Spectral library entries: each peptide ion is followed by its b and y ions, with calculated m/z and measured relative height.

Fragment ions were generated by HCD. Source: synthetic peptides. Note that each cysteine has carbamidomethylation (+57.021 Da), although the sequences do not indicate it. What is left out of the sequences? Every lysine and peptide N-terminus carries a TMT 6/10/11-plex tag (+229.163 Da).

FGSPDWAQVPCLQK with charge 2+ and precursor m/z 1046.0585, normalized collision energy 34
[376.276 26] [y1]
[377.239 13] [b1]
[434.260 8] [b2]
[504.334 10] [y2]
[521.292 28] [b3]
[617.418 6] [y3]
[733.372 47] [b5]
[777.449 4] [y4]
[874.502 100] [y5]
[919.451 10] [b6]
[973.570 11] [y6]
[990.488 13] [b7]
[1101.629 8] [y7]
[1118.547 32] [b8]
[1172.666 9] [y8]
[1217.615 36] [b9]
[1358.745 15] [y9]
[1570.825 7] [y11]

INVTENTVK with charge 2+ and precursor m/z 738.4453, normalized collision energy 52
[343.254 85] [b1]
[376.276 50] [y1]
[457.297 100] [b2]
[475.344 12] [y2]
[556.366 19] [b3]
[576.392 5] [y3]
[657.413 10] [b4]
[690.435 2] [y4]
[786.456 7] [b5]
[900.499 4] [b6]

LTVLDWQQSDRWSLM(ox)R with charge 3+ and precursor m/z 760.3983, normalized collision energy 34
[175.119 31] [y1]
[322.154 1] [y2]
[343.254 23] [b1]
[432.729 28] [y6²⁺]
[444.302 11] [b2]
[522.270 2] [y4]
[533.759 1] [y8²⁺]
[543.370 17] [b3]
[656.454 13] [b4]
[708.350 5] [y5]
[754.857 60] [y11²⁺]
[771.481 100] [b5]
[786.423 7] [b11²⁺]
[812.370 1] [y12²⁺]
[868.912 2] [y13²⁺]
[879.462 2] [b12²⁺]
[922.978 7] [b13²⁺]
[957.561 7] [b6]
[968.970 6] [y15²⁺]
[979.520 8] [b14²⁺]
[1053.038 5] [b15²⁺]
[1085.619 3] [b7]
[1415.737 3] [b10]

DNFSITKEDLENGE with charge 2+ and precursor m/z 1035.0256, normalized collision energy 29
[319.125 1] [y3]
[345.197 25] [b1]
[459.240 8] [b2]
[561.251 1] [y5]
[606.308 7] [b3]
[632.869 10] [b7²⁺]
[693.341 9] [b4]
[697.390 15] [b8²⁺]
[754.904 100] [b9²⁺]
[806.425 7] [b5]
[811.445 17] [b10²⁺]
[875.967 42] [b11²⁺]
[907.472 4] [b6]
[932.988 24] [b12²⁺]
[961.499 11] [b13²⁺]
[1162.579 4] [y8]
[1263.627 6] [y9]
[1376.711 2] [y10]
[1463.743 4] [y11]
[1508.800 1] [b9]
[1610.811 1] [y12]
[1724.854 3] [y13]

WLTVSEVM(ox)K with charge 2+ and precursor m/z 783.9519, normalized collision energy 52
[376.276 24] [y1]
[416.250 100] [b1]
[529.334 40] [b2]
[630.381 29] [b3]
[729.450 7] [b4]
[816.482 8] [b5]
[945.524 3] [b6]

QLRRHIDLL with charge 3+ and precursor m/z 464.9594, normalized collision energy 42
[132.102 100] [y1]
[245.186 24] [y2]
[314.211 12] [b3²⁺]
[358.229 60] [b1]
[392.261 88] [b4²⁺]
[460.791 40] [b5²⁺]
[461.783 12] [y7²⁺]
[471.313 24] [b2]
[517.333 44] [b6²⁺]
[518.325 12] [y8²⁺]
[574.846 32] [b7²⁺]
[627.414 28] [b3]

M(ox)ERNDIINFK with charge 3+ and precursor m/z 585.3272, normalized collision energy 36
[262.176 2] [y2²⁺]
[319.197 2] [y3²⁺]
[331.678 6] [b3²⁺]
[375.739 1] [y4²⁺]
[376.276 54] [y1]
[377.206 3] [b1]
[388.700 3] [b4²⁺]
[446.213 92] [b5²⁺]
[502.755 13] [b6²⁺]
[506.248 4] [b2]
[523.344 56] [y2]
[559.297 7] [b7²⁺]
[616.319 8] [b8²⁺]
[624.867 19] [y8²⁺]
[637.387 100] [y3]
[689.388 29] [y9²⁺]
[750.471 50] [y4]
[863.555 73] [y5]
[891.419 4] [b5]
[978.582 5] [y6]
[1004.503 3] [b6]
[1092.625 6] [y7]
[1117.587 1] [b7]

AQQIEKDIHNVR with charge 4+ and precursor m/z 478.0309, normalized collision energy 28
[175.119 4] [y1]
[263.148 43] [y4²⁺]
[301.207 4] [b1]
[319.690 74] [y5²⁺]
[370.891 4] [y7³⁺]
[388.230 22] [y3]
[429.266 22] [b2]
[451.600 4] [y9³⁺]
[507.965 9] [b9³⁺]
[525.289 30] [y4]
[555.833 26] [y7²⁺]
[557.324 39] [b3]
[578.858 4] [b6²⁺]
[620.354 57] [y8²⁺]
[636.372 100] [b7²⁺]
[638.373 4] [y5]
[676.896 17] [y9²⁺]
[692.914 13] [b8²⁺]
[753.400 4] [y6]

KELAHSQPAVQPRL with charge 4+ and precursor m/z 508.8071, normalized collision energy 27
[306.695 2] [y5²⁺]
[346.555 14] [b5³⁺]
[358.739 2] [b2²⁺]
[375.566 19] [b6³⁺]
[385.256 14] [y3]
[390.740 72] [y7²⁺]
[415.281 2] [b3²⁺]
[418.252 97] [b7³⁺]
[450.603 7] [b8³⁺]
[450.800 20] [b4²⁺]
[474.282 26] [b9³⁺]
[507.305 7] [b10³⁺]
[513.314 18] [y4]
[519.329 52] [b5²⁺]
[549.991 4] [b11³⁺]
[562.845 39] [b6²⁺]
[612.383 29] [y5]
[626.874 61] [b7²⁺]
[683.420 13] [y6]
[710.919 2] [b9²⁺]
[760.453 2] [b10²⁺]
[780.473 100] [y7]
[900.592 2] [b4]
[908.531 1] [y8]